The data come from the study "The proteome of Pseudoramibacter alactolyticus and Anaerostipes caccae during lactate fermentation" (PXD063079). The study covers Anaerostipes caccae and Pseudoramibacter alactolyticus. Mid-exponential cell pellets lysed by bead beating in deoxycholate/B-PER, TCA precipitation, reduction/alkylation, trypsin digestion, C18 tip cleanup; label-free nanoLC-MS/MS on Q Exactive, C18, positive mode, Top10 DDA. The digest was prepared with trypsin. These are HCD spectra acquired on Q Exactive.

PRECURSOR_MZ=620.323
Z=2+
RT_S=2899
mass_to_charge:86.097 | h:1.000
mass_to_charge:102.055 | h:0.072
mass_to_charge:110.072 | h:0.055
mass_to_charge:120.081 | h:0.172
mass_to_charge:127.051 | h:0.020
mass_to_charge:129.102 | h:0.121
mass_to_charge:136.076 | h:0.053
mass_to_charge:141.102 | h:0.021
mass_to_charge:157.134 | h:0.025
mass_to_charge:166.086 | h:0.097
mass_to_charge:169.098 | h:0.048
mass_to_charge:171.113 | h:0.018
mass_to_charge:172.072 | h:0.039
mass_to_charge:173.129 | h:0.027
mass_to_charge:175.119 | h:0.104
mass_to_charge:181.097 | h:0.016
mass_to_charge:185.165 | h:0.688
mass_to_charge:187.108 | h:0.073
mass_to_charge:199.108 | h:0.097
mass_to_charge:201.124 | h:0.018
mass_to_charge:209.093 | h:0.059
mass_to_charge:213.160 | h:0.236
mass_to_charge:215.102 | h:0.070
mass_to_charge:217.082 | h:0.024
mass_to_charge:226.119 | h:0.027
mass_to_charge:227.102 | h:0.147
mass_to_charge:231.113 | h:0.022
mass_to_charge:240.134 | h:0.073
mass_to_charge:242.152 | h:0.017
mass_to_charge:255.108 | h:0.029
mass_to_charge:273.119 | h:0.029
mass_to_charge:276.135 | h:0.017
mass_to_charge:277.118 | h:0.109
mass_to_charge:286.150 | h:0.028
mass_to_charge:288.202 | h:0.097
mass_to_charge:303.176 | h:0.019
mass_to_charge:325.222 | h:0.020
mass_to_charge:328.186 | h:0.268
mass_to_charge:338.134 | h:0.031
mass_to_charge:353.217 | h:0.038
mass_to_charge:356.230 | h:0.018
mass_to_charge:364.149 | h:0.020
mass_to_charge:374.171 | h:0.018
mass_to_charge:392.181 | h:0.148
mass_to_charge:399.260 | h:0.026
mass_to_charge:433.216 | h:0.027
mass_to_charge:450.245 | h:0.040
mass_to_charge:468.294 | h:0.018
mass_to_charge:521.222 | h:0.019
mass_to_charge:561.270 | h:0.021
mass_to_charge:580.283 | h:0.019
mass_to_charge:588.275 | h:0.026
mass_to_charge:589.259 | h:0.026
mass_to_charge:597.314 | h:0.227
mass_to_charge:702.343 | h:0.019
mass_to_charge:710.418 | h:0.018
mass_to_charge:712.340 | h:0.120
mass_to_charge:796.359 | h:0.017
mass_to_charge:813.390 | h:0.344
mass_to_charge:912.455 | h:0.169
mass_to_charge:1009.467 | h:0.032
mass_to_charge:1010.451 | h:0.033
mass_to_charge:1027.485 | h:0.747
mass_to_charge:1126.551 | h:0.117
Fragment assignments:
  86.097 imm. L/I
  120.081 imm. F
  173.129 int. VT-CO
  175.119 y1
  185.165 a2
  187.108 int. VD-CO
  201.124 int. VT
  213.160 b2
  215.102 int. VD
  217.082 int. TD
  276.135 int. FQ
  286.150 y2-NH3
  303.176 y2
  328.186 b3
  364.149 int. TDF
  433.216 y3-NH3
  450.245 y3
  580.283 y4-NH3
  597.314 y4
  712.340 y5
  796.359 y6-NH3
  813.390 y6
  912.455 y7
  1009.467 y8-H2O
  1010.451 y8-NH3
  1027.485 y8
  1126.551 y9
Top candidate: IVDVTDFFQR
ID confidence: 99%
Modified residues: none
Calculated monoisotopic mass: 1238.6295 Da
Share of listed intensity explained: 73%
Backbone bonds with an ion: 9 of 9
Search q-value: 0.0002
Protein match: Aspartate--tRNA(Asp/Asn) ligase (aspS, B0MED8)
Protein positions: 307-316
Neutral mass: 1238.631 Da
Residues whose order the peaks leave open: none